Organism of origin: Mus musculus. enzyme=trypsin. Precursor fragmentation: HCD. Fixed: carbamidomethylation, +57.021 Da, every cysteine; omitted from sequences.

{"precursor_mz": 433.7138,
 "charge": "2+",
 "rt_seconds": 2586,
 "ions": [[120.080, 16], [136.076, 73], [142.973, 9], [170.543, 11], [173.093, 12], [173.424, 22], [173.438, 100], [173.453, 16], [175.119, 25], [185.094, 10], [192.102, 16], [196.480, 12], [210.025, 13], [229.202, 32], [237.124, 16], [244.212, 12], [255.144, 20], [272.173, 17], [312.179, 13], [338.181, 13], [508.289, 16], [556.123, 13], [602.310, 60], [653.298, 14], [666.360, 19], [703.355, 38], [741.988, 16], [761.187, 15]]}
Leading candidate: YTGCLPR (95%)
Mods: only the fixed ones
Chemical formula: C37H59N11O11S
Monoisotopic mass: 865.4116 Da
Precursor error: +1.6 ppm
Share of listed intensity explained: 39%
Bond coverage: 4 of 6
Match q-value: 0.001
Protein match: Sperm microtubule inner protein 6 (SPMIP6, Q2MH31)
Taxon: Mus musculus
Measured neutral mass: 865.413 Da
Stretches of unproven order: G3-L5
Peak identities:
175.119: y1
272.173: y2
602.310: y5
703.355: y6
255.144: y2-NH3
237.124: a2
136.076: immonium Y